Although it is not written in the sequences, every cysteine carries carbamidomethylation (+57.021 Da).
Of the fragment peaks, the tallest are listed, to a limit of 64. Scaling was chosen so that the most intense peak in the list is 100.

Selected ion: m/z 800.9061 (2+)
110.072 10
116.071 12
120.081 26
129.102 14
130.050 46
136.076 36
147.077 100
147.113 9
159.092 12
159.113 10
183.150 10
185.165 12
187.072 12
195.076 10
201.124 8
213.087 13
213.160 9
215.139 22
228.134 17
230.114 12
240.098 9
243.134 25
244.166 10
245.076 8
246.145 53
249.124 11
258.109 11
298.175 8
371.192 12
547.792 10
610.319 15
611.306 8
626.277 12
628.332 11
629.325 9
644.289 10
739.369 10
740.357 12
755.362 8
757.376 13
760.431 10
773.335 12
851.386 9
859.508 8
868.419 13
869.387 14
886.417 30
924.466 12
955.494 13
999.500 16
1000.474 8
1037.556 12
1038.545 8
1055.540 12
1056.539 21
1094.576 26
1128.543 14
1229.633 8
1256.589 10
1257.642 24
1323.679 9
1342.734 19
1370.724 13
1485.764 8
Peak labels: y_1 +Q at 147.077, y_2 +V at 246.145, b_2 +EI at 243.134, b_6 at 628.332, b_7 +E at 757.376, b_8 +E at 886.417, b_9 +L at 999.500, b_10 +E at 1128.543, y_1-NH3 at 130.050, y_2-H2O at 228.134, b_6-H2O at 610.319, b_6-NH3 at 611.306, b_7-H2O at 739.369, b_8-NH3 at 869.387, a_2 at 215.139, int LS at 201.124, int EQ-CO at 230.114, int EQ-H2O at 240.098, int EQ at 258.109, int LEQ at 371.192
Peptide: EILSNAEELEQVVQ (0.99)
Modified residues: none | Monoisotopic mass: 1599.7992 Da | Precursor error: -1.0 ppm

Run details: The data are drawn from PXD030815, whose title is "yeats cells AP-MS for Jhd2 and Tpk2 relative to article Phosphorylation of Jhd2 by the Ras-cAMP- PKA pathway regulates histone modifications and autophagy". The biological source of the sample is Saccharomyces cerevisiae. Recorded for this sample: material: affinity-purified protein complexes from cell lysate; medium: YPD rich medium; time: grown to OD600 1.0; extract: anti-FLAG or IgG bead affinity purification, on-bead trypsin digest. Digestion of the proteins employed trypsin. The mass spectrometer used was Q Exactive HF, with HCD as the fragmentation method.